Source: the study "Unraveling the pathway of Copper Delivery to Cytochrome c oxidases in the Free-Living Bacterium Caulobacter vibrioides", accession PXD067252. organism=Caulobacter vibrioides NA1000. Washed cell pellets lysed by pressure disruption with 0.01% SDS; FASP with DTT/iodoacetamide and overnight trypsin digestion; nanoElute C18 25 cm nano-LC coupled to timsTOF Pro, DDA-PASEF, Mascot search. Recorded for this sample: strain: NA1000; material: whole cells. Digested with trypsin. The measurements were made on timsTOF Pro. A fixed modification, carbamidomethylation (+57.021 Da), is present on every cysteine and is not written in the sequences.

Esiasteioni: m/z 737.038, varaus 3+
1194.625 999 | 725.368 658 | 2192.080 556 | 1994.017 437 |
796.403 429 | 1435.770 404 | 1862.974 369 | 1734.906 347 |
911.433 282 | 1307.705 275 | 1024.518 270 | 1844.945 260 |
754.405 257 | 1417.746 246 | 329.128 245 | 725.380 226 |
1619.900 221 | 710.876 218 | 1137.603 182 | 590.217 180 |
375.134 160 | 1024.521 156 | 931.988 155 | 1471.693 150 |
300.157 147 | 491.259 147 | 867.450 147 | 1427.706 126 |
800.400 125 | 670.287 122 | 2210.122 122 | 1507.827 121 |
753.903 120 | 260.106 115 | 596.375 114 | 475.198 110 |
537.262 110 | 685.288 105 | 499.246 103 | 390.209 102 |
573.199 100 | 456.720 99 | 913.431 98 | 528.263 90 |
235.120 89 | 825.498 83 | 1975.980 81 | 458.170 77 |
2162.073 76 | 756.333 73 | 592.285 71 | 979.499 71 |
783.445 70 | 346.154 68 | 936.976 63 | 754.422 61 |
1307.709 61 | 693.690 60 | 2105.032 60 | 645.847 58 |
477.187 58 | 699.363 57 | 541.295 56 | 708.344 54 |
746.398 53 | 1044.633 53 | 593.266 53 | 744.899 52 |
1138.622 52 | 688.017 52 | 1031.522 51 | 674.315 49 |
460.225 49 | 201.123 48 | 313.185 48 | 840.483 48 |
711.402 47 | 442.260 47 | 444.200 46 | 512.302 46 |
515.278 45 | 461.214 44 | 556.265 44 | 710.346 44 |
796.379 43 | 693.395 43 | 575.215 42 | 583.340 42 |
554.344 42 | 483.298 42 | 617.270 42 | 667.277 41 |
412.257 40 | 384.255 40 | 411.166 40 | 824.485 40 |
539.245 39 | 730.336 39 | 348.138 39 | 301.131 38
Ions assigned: 235.120 int. PH, 260.106 int. MQ, 300.157 int. DLA, 313.185 int. LAQ, 329.128 b3-H2O, 375.134 int. MQD, 390.209 y4, 412.257 int. QLGL, 458.170 b4-NH3, 475.198 b4, 491.259 y5, 573.199 b5-NH3, 590.217 b5, 645.847 y13-NH3^2, 708.344 y7-NH3, 725.368 y7, 744.899 y15-H2O^2, 753.903 y15^2, 756.333 b7-H2O, 796.403 y8, 911.433 y9, 931.988 y18^2, 1024.518 y10, 1137.603 y11, 1194.625 y12, 1307.705 y13, 1417.746 y14-H2O, 1435.770 y14, 1619.900 y16, 1734.906 y17, 1844.945 y18-H2O, 1862.974 y18, 1994.017 y19
What it could be: {"NTMQDLAQLGLLDAPHTSAGR": "99%"}
Modified residues: none
Chemical formula: C92H153N29O32S
Monoisotopic mass: 2208.0957 Da
Share of listed intensity explained: 57%
Protein's organism: Caulobacter vibrioides
Observed mass: 2208.092 Da